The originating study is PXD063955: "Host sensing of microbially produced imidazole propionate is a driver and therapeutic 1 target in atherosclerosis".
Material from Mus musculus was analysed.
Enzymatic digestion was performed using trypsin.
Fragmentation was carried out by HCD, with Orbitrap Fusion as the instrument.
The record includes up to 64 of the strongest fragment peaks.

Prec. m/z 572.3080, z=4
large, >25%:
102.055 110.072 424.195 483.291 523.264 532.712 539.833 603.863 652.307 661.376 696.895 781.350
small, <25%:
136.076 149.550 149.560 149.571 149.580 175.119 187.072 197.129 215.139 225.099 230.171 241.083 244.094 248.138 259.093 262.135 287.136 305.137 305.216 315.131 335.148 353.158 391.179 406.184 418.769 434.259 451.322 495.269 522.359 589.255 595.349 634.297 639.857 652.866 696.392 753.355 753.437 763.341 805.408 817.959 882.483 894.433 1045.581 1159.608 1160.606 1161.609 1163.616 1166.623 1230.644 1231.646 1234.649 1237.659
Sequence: HSQAVEELADQLEQTK(+304.21)R
Posterior probability: 0.99
Also possible: -
Formula: C90[13C]7H161N27[15N]2O34; Theoretical neutral mass: 2285.1936 Da; Intensity explained: 77%; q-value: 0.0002; Protein match: Myosin-9 (Myh9, Q8VDD5); Residues: 1194-1210; Organism: Mus musculus
Fragment ions: 102.055 is Imm-E | 110.072 is Imm-H | 175.119 is y1 | 187.072 is internal AD | 225.099 is b2 | 241.083 is internal EE-H2O | 244.094 is internal DQ | 259.093 is internal EE | 262.135 is b5 2+ | 287.136 is internal SQA | 305.216 is cleaved tag | 315.131 is internal ADQ | 335.148 is b3-H2O | 353.158 is b3 | 391.179 is b7 2+ | 406.184 is b4-H2O | 418.769 is y4 2+ | 424.195 is b4 | 483.291 is y5 2+ | 495.269 is a5 | 523.264 is b5 | 539.833 is y6 2+ | 595.349 is y7-NH3 2+ | 603.863 is y7 2+ | 634.297 is b6-H2O | 652.307 is b6 | 652.866 is y8-NH3 2+ | 661.376 is y8 2+ | 696.895 is y9 2+ | 753.355 is a7 | 753.437 is y10 2+ | 763.341 is b7-H2O | 781.350 is b7 | 817.959 is y11 2+ | 882.483 is y12 2+ | 894.433 is b8